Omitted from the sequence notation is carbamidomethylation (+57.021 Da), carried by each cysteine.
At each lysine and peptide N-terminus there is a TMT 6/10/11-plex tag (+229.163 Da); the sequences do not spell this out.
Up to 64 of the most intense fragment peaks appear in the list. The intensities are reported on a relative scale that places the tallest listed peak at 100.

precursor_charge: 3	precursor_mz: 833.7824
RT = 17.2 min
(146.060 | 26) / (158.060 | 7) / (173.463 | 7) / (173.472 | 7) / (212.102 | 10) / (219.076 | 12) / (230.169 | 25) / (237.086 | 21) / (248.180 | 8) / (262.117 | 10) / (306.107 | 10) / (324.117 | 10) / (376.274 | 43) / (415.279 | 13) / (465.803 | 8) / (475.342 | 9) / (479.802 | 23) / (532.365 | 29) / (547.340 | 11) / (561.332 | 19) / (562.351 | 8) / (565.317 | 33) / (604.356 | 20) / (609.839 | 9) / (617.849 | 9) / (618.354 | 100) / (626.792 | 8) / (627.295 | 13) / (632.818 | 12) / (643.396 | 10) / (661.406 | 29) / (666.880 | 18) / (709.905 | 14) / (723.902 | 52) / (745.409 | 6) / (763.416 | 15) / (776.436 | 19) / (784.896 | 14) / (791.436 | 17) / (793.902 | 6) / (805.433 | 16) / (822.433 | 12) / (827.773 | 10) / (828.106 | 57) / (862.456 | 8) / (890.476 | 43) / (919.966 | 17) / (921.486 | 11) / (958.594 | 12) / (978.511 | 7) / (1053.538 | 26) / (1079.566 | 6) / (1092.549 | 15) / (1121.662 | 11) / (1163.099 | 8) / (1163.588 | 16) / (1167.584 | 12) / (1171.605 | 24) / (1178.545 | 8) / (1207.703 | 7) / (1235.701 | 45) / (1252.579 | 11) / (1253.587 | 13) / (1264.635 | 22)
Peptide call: LKEEYNPNYNDEGVK
Probability: 0.99
Next best: none
Modifications: only the fixed ones
Formula: C103[13C]12H178N23[15N]3O35
Theoretical neutral mass: 2498.3262 Da
Mass error: -0.3 ppm
Backbone bonds with an ion: 12 of 14
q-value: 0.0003
Protein: Glucosidase 2 subunit beta (CTHT_0046400, G0S9M2)
Species: Chaetomium thermophilum
Neutral mass: 2498.325 Da
Residues whose order the peaks leave open: L1-E3
What each peak is: 212.102: int. NP | 230.169: intact tag | 376.274: y(1) | 415.279: b(3)(2+) | 475.342: y(2) | 479.802: b(4)(2+) | 532.365: y(3) | 561.332: b(5)(2+) | 609.839: b(6)-NH3(2+) | 618.354: b(6)(2+) | 632.818: y(9)(2+) | 643.396: y(4)-H2O | 661.406: y(4) | 666.880: b(7)(2+) | 723.902: b(8)(2+) | 776.436: y(5) | 805.433: b(9)(2+) | 827.773: parent-H2O(3+) | 828.106: parent-NH3(3+) | 862.456: b(10)(2+) | 890.476: y(6) | 919.966: b(11)(2+) | 958.594: b(4) | 1053.538: y(7) | 1121.662: b(5) | 1167.584: y(8) | 1207.703: a(6) | 1235.701: b(6) | 1264.635: y(9)

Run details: The biological material was derived from Thermochaetoides thermophila. Sample details: strain: CGMCC 3.17990; material: mycelium; medium: CCM medium; time: 3 days growth; temperature: 30, 50 and 55 °C mixed in one TMT set; fraction: 11. The digestion used trypsin. The instrument in this experiment was Q Exactive Plus; ions were fragmented by HCD.